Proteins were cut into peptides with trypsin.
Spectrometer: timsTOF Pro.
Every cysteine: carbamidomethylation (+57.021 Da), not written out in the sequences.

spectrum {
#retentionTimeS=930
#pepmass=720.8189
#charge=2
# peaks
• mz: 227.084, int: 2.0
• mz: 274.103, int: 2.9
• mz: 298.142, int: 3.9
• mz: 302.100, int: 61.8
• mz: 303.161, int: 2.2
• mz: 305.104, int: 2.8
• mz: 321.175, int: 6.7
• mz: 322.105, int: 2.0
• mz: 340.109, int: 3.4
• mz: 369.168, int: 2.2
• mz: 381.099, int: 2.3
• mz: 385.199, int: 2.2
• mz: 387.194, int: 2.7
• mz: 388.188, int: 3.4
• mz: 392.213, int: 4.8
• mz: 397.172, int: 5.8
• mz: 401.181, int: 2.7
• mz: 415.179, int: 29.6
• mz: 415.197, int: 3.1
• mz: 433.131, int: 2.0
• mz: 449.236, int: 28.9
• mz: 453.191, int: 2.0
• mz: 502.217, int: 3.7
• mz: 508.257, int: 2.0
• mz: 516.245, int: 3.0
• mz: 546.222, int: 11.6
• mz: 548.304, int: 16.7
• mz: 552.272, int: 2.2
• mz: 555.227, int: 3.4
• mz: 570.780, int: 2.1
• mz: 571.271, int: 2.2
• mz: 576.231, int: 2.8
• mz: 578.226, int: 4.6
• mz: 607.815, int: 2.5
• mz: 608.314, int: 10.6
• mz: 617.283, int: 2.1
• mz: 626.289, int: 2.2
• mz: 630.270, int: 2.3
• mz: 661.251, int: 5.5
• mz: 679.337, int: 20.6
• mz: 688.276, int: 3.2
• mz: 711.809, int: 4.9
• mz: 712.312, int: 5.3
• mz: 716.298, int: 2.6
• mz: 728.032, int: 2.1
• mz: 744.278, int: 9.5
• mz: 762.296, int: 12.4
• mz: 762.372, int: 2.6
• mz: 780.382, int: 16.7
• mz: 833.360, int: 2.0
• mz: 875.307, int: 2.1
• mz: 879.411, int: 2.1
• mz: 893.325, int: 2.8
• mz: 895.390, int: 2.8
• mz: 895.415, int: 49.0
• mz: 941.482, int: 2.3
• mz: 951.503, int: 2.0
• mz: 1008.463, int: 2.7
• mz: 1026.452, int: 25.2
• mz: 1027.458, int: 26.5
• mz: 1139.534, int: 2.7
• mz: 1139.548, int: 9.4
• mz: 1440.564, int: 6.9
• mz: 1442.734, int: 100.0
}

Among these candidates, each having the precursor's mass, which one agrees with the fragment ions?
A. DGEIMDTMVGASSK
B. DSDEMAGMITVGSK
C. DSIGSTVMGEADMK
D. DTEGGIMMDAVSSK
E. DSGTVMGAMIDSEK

A, i.e. DGEIMDTMVGASSK.

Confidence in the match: firm, 99%
Ion assignments: 321.175 y3+ | 392.213 y4+ | 449.236 y5+ | 548.304 y6+ | 679.337 y7+ | 780.382 y8+ | 895.415 y9+ | 1026.452 y10+ | 1139.548 y11+ | 302.100 b3+ | 415.179 b4+ | 546.222 b5+ | 661.251 b6+ | 762.296 b7+ | 893.325 b8+ | 303.161 y3-H2O+ | 762.372 y8-H2O+ | 1008.463 y10-H2O+ | 626.289 y12-NH3++ | 397.172 b4-H2O+ | 744.278 b7-H2O+ | 274.103 a3+ | 711.809 precursor-H2O++ | 712.312 precursor-NH3++ | 1027.458 y10+ isotope